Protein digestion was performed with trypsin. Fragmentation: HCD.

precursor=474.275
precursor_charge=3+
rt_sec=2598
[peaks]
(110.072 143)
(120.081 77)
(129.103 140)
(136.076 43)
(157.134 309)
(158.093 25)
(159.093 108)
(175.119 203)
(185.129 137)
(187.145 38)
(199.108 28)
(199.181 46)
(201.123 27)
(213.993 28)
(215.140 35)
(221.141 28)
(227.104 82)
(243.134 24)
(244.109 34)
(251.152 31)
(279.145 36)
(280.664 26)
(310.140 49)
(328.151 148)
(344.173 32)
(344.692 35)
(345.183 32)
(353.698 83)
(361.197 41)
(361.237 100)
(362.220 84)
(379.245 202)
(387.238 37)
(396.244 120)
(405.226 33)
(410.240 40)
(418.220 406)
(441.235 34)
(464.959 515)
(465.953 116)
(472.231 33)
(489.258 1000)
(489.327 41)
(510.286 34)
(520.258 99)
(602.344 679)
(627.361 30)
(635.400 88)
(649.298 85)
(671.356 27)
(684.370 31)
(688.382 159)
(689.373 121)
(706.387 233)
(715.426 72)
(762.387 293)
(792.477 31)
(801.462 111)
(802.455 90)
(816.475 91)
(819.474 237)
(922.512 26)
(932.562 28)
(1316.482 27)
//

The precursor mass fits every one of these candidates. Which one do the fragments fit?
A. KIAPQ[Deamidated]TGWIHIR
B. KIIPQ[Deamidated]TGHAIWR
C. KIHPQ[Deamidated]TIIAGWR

Best fit: C

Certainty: 99%
Peak identities: 110.072 [immonium H], 157.134 [IA-CO internal], 158.093 [y1-NH3], 159.093 [immonium W], 175.119 [y1], 185.129 [IA internal], 187.145 [TI-CO internal], 199.108 [PQ[Deamidated]-CO internal], 215.140 [TI internal], 227.104 [PQ[Deamidated] internal], 244.109 [GW internal], 251.152 [IH internal], 310.140 [PQ[Deamidated]T-H2O internal], 328.151 [PQ[Deamidated]T internal], 344.173 [y2-NH3], 344.692 [b6-H2O++], 345.183 [b6-NH3++], 353.698 [b6++], 361.197 [y2], 361.237 [b3-H2O], 362.220 [b3-NH3], 379.245 [b3], 410.240 [b7++], 418.220 [y3], 441.235 [PQ[Deamidated]TI internal], 472.231 [y4-NH3], 489.258 [y4], 602.344 [y5], 688.382 [b6-H2O], 706.387 [b6], 715.426 [y6], 801.462 [b7-H2O], 802.455 [b7-NH3], 816.475 [y7], 819.474 [b7], 932.562 [b8]